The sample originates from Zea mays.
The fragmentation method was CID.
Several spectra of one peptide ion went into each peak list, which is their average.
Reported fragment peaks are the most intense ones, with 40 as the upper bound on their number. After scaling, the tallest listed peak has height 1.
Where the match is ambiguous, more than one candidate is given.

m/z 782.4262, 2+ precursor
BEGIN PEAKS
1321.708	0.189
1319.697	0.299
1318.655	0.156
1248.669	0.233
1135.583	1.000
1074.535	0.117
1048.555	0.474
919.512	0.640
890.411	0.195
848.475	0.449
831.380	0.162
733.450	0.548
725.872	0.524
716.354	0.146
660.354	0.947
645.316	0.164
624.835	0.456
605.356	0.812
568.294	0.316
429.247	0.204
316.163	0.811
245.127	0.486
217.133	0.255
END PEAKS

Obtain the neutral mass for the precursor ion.
The neutral mass is 1562.838 Da, from (m/z − 1.00728) × 2.

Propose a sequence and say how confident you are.
1. LMALSEADKPYVVK - near certain, 99%

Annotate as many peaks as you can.
217.133,a2
245.127,b2
316.163,b3
429.247,b4
568.294,y10++
605.356,y5
624.835,y11++
645.316,b6
660.354,y12++
716.354,b7
725.872,y13++
733.450,y6
831.380,b8
848.475,y7
919.512,y8
1048.555,y9
1135.583,y10
1248.669,y11
1318.655,b12
1319.697,y12

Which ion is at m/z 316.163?
Ion: b3. m/z: 316.163. Corresponds to the first 3 residues (LMA), charge 1+.

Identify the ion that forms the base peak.
mz=1135.583; ion=y10; description=the last 10 residues (SEADKPYVVK), charge 1+